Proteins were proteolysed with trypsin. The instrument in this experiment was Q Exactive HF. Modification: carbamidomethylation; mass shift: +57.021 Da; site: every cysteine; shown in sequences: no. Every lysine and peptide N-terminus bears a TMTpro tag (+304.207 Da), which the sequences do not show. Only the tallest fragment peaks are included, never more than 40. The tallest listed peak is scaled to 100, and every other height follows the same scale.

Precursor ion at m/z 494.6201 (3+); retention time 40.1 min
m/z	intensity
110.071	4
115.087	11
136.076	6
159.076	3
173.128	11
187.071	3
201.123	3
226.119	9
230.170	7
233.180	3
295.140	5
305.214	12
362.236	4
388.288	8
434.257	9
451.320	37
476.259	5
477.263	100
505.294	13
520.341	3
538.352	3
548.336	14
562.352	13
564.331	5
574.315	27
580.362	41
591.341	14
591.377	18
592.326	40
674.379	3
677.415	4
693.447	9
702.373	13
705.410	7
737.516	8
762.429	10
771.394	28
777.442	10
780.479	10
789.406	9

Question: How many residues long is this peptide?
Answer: It has 8 residues.

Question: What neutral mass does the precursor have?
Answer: First m/z − 1.00728, then × 3: 1480.838 Da.

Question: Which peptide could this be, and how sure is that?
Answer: {"GDPQSLEK": "99%"}

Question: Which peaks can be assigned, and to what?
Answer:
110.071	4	unassigned
115.087	11	unassigned
136.076	6	unassigned
159.076	3	unassigned
173.128	11	int. SL-CO
187.071	3	unassigned
201.123	3	int. SL
226.119	9	int. PQ
230.170	7	unassigned
233.180	3	unassigned
295.140	5	unassigned
305.214	12	intact tag
362.236	4	b1+
388.288	8	unassigned
434.257	9	unassigned
451.320	37	y1+
476.259	5	unassigned
477.263	100	b2+
505.294	13	unassigned
520.341	3	unassigned
538.352	3	unassigned
548.336	14	unassigned
562.352	13	y2-H2O+
564.331	5	unassigned
574.315	27	b3+
580.362	41	y2+
591.341	14	unassigned
591.377	18	unassigned
592.326	40	unassigned
674.379	3	a4+
677.415	4	unassigned
693.447	9	y3+
702.373	13	b4+
705.410	7	unassigned
737.516	8	unassigned
762.429	10	unassigned
771.394	28	b5-H2O+
777.442	10	unassigned
780.479	10	y4+
789.406	9	b5+

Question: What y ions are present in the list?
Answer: y1, y2, y3 and y4.